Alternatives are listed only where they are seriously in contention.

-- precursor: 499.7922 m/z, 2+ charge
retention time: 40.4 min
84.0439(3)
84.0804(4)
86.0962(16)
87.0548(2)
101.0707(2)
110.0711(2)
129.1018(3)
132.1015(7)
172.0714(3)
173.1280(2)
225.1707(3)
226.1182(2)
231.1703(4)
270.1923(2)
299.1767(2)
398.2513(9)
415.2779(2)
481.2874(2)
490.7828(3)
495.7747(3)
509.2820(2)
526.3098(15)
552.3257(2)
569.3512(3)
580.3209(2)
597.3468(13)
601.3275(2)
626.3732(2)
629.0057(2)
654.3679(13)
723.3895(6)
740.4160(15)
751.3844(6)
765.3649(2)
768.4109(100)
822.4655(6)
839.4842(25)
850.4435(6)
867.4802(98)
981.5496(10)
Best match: RLQQAGNVL - almost certain
Elemental formula: C42H75N15O13
Bond coverage: 7 of 8
Species: Homo sapiens
Order not fixed by the main ion series: R1-L2
Annotated peaks: y1 +L (132.1015), y2 +V (231.1703), y6 (601.3275), b2 +RL (270.1923), b3 +Q (398.2513), b4 +Q (526.3098), b5 +A (597.3468), b5++ (299.1767), b6 +G (654.3679), b7 +N (768.4109), b8 +V (867.4802), b4-NH3 (509.2820), b5-NH3 (580.3209), b7-NH3 (751.3844), a5 (569.3512), a6 (626.3732), a7 (740.4160), a8 (839.4842), prec-H2O++ (490.7828), int GN (172.0714), imm Q-NH3 (84.0439), imm L/I (86.0962), imm N (87.0548), imm Q (101.0707)

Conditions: The sample originates from Homo sapiens. Sample details: run type: fraction series; strain: SK-N-MC expressing HLA-A*02:01; material: cells; health: Ewing sarcoma; treatment: untreated; extract: HLA class I peptides (bb7.2 immunoprecipitation); fraction: 5. Was there a digestion step? No, the peptides were measured without protease treatment. Mass spectrometer: Orbitrap Fusion.